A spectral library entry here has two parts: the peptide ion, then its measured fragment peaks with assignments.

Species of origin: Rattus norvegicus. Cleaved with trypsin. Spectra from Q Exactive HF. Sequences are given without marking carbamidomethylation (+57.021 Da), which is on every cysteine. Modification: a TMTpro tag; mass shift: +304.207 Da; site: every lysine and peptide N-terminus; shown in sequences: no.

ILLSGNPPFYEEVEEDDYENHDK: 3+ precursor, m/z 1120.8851
110.071 4 imm H
120.081 4 imm F
136.076 3 imm Y
138.055 6
204.087 4
230.170 5
259.104 3 int. SGN
305.215 8 intact tag
314.187 4
342.182 8 int. PPF
386.215 4
388.289 3
390.304 8 a1
418.299 25 b1
451.320 16 y1
477.250 6
505.245 6 int. PPFY
531.383 23 b2
566.347 16 y2
634.288 12 int. PPFYE
644.467 27 b3
703.406 5 y3
731.500 14 b4
735.336 4
763.331 16 int. PPFYEE
770.510 5 b5-H2O
783.396 4
788.521 16 b5
800.423 3 y4-NH3
817.449 17 y4
857.541 5
862.398 6
874.569 17 a6
901.561 3
902.563 100 b6
946.492 9 y5
991.443 5
999.617 9 b7
1096.667 3 b8
1109.556 17 y6
1224.584 14 y7
1226.711 4 b9-NH3
1235.513 4
1243.738 7 b9
1339.610 11 y8
1350.539 6
1405.806 12
1450.640 3 y9-H2O
1468.653 7 y9
1580.673 4 y10-NH3
1597.696 15 y10
1696.764 9 y11
1825.805 5 y12
1854.869 4
1954.852 4 y13
2117.910 4 y14
2240.081 62
2241.238 8
2362.033 6 y16
2441.073 14 y17-H2O
2459.088 42 y17
3199.507 3
3204.518 7
3342.619 6
Reliability: near certain, 99%